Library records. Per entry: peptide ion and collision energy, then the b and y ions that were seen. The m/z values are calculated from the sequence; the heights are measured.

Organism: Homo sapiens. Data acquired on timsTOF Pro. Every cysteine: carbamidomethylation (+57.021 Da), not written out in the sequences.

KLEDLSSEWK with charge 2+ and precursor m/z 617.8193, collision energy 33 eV
749.383,100 y6
864.410,58 y7
636.299,56 y5
333.192,55 y2
993.452,54 y8
686.372,54 b6
1106.536,50 y9
902.447,46 b8
773.404,32 b7
486.256,31 b4
549.267,30 y4
1088.526,25 b9

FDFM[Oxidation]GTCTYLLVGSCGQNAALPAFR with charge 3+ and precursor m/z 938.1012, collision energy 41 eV
859.478,100 y8
490.277,87 y4
724.359,85 y14^2+
603.361,82 y5
1348.643,69 y13
1139.417,60 b9
557.206,56 b4
745.436,53 y7
1447.711,45 y14
1204.589,44 y11
1044.558,41 y10
674.398,34 y6
1291.621,9 y12

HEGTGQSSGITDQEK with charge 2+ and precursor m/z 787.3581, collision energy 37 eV
519.241,100 y4
954.428,86 b10
425.178,75 b4
964.458,63 y9
267.109,62 b2
620.289,57 y5
877.426,54 y8
610.258,52 b6
697.290,49 b7
1055.475,44 b11
733.373,42 y6
790.394,41 y7
1149.538,38 y11
1307.607,32 y13
841.344,22 b9
1250.586,10 y12

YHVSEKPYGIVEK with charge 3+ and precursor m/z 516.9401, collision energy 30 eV
805.445,100 y7
301.130,77 b2
545.329,74 y5
403.226,50 y7^2+
624.845,48 y11^2+
587.798,47 b10^2+
933.540,45 y8
575.311,43 y10^2+
400.198,41 b3
375.224,38 y3
487.230,38 b4
276.155,36 y2
708.393,35 y6
841.420,34 b7
616.273,33 b5
693.375,28 y12^2+
1061.505,27 b9
1149.615,22 y10
744.367,20 b6
421.214,4 b7^2+

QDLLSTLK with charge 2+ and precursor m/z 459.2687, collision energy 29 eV
561.361,100 y5
789.472,34 y7
771.425,32 b7
357.177,28 b3
674.445,25 y6
361.245,24 y3
448.277,23 y4
260.197,21 y2
470.261,8 b4

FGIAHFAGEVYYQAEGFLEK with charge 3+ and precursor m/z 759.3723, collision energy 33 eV
793.409,100 y7
542.769,96 y9^2+
596.793,95 b11^2+
930.447,92 b9
526.277,92 b5
593.329,86 y5
802.386,77 y14^2+
389.239,73 y3
1192.579,67 b11
944.449,63 y16^2+
801.404,62 b8
921.468,62 y8
722.372,58 y6
1029.515,55 b10
515.261,30 b10^2+
673.346,25 b6
1084.531,8 y9

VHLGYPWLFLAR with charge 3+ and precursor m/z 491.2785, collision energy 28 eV
506.309,100 y4
237.135,78 b2
407.240,54 b4
619.393,47 y5
334.182,40 b6^2+
427.221,36 b7^2+
667.356,36 b6
853.436,35 b7
246.156,33 y2
570.303,31 b5
359.240,30 y3
805.472,22 y6
902.525,3 y7